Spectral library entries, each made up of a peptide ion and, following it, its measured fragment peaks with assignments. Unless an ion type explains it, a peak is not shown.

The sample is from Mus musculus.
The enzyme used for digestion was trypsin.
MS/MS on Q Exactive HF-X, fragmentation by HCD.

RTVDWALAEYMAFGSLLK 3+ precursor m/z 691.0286
[147.1128,100] <y1>,[185.1282,71] <internal-AL>,[201.0871,149] <internal-AE>
[219.1130,79] <internal-AF>,[260.1972,107] <y2>,[421.7275,83] <b7++>
[457.2501,91] <b8++>,[460.3128,77] <y4>,[472.2513,265] <b4>
[517.3348,244] <y5>,[658.3306,192] <b5>,[664.4029,356] <y6>
[701.3741,138] <a6>,[729.3676,999] <b6>,[735.4407,538] <y7>
[814.4599,144] <a7>,[842.4523,474] <b7>,[866.4845,332] <y8>
[913.4886,283] <b8>,[1014.5309,84] <a9>,[1029.5424,292] <y9>
[1042.5319,655] <b9>,[1158.5869,161] <y10>,[1205.5955,198] <b10>
[1229.6207,128] <y11>
Certainty: 0.99

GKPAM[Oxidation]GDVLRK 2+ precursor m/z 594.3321
[84.0814,33] <K-NH3 immonium>,[129.1025,343] <y1-H2O>,[169.0973,92] <b2-NH3>
[186.1240,172] <b2>,[316.1325,43] <internal-PAM[Oxidation]>,[417.7297,40] <y7++>
[453.2476,39] <y8++>,[469.7752,292] <y9-CH4SO++>,[488.1824,24] <internal-PAM[Oxidation]GD>
[492.7695,35] <y9-H2O++>,[493.2650,29] <y9-NH3++>,[501.7743,999] <y9++>
[515.3671,56] <y4>,[562.3331,101] <p-CH4SO++>,[565.8214,18] <y10++>
[687.4158,79] <y6>,[770.4567,35] <y7-CH4SO>,[834.4522,56] <y7>
[841.4941,25] <y8-CH4SO>,[905.4884,45] <y8>,[938.5416,76] <y9-CH4SO>
[1002.5400,131] <y9>
Certainty: 0.99

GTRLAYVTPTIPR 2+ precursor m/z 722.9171
[129.1119,281] <R immonium>,[136.0758,479] <Y immonium>,[175.1190,679] <y1>
[255.1455,999] <y2-NH3>,[272.1718,590] <y2>,[298.1517,361] <b3-NH3>
[315.1769,454] <b3>,[583.3550,451] <y5>,[645.3438,309] <b6-NH3>
[713.9080,333] <p-H2O++>,[862.4699,753] <b8>,[946.5397,374] <y8>
[1017.5768,518] <y9>,[1130.6522,677] <y10>
Certainty: 0.99

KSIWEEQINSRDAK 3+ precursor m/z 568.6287
[129.1023,999] <y1-H2O>,[130.0863,151] <y1-NH3>,[147.1127,250] <y1>
[159.0916,288] <W immonium>,[200.1399,70] <y2-H2O>,[218.1498,389] <y2>
[316.1287,69] <internal-WE>,[562.9523,95] <p-NH3+++>,[576.3134,91] <y5>
[595.2925,76] <y10++>,[644.3391,64] <b5>,[672.3398,64] <y6-H2O>
[673.3264,75] <y6-NH3>,[679.8239,78] <y11-NH3++>,[688.3324,266] <y11++>
[690.3548,362] <y6>,[735.3572,88] <b12-NH3++>,[743.8651,275] <b12++>
[773.3843,120] <b6>,[788.3916,260] <y13++>,[803.4337,161] <y7>
[931.4941,88] <y8>,[1060.5302,101] <y9>,[1189.5812,95] <y10>
[1358.6266,78] <y11-NH3>
Certainty: 0.99